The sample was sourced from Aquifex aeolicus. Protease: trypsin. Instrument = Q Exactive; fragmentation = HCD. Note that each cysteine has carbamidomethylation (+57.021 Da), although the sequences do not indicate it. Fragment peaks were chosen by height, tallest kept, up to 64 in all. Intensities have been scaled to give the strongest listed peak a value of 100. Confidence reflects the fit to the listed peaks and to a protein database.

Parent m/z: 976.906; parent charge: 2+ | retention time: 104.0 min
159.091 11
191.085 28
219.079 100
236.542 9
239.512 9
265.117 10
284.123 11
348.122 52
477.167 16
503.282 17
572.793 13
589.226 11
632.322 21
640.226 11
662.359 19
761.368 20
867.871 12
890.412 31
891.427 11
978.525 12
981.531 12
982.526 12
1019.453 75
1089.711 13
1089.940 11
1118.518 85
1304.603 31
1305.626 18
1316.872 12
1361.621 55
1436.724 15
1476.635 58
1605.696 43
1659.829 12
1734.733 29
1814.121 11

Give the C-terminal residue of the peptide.
K, lysine.

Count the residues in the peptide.
A total of 16 residues.

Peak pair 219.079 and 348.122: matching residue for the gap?
Observed 129.043, residue mass 129.043, matched to glutamate (E).

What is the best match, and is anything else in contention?
M(ox)AEEN(deam)GWVEEEEEQVK (confidence 99%)

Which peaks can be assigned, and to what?
219.08 [b2], 1118.52 [y9], 1019.45 [y8], 1476.64 [y12], 1361.62 [y11], 348.12 [b3], 1605.70 [y13], 890.41 [y7], 1304.60 [y10], 1734.73 [y14], 191.09 [a2], 632.32 [y5], 761.37 [y6], 503.28 [y4], 477.17 [b4], 867.87 [y14²⁺], 284.12 [b3-CH4SO], 159.09 [W immonium]

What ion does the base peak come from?
m/z 219.079: b2, the first 2 residues (MA), charge 1+.

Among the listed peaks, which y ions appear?
y4, y5, y6, y7, y8, y9, y10, y11, y12, y13 and y14.

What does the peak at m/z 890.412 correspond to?
m/z 890.412, ion y7, the last 7 residues (EEEEQVK), charge 1+.